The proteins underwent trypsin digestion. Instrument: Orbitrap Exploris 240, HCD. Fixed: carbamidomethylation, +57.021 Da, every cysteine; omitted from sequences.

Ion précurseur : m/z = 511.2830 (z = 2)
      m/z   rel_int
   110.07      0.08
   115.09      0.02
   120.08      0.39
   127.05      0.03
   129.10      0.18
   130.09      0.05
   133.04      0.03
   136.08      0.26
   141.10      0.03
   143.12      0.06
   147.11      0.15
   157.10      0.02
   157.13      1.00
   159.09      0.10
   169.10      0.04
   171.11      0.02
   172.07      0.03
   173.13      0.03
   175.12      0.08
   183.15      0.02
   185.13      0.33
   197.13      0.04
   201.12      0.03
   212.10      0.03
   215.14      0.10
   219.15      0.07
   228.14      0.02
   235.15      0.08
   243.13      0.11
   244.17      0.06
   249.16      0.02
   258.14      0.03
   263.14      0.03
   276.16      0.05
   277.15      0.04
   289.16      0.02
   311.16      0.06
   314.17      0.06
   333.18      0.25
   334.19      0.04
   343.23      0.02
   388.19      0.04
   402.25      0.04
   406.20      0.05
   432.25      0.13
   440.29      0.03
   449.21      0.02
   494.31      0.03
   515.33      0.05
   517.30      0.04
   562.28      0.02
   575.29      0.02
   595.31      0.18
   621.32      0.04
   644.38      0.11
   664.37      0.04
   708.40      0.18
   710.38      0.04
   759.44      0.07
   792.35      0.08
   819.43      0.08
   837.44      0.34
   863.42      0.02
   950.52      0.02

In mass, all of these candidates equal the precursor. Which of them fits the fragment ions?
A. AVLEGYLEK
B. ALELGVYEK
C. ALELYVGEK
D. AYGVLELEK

C fits best. Totals of matched b and y ions: 4 for A, 8 for B, 10 for C and 3 for D.

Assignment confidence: 99%
Ion assignments: 129.10 -> y_1-18 | 130.09 -> y_1-17 | 136.08 -> immonium Y | 147.11 -> y_1 | 157.10 -> int. VG | 157.13 -> a_2 | 185.13 -> b_2 | 215.14 -> int. LE-28 | 235.15 -> int. YV-28 | 243.13 -> int. LE | 249.16 -> int. LY-28 | 258.14 -> y_2-18 | 263.14 -> int. YV | 276.16 -> y_2 | 277.15 -> int. LY | 314.17 -> b_3 | 333.18 -> y_3 | 388.19 -> int. ELY-18 | 406.20 -> int. ELY | 432.25 -> y_4 | 449.21 -> int. YVGE | 595.31 -> y_5 | 708.40 -> y_6 | 819.43 -> y_7-18 | 837.44 -> y_7 | 950.52 -> y_8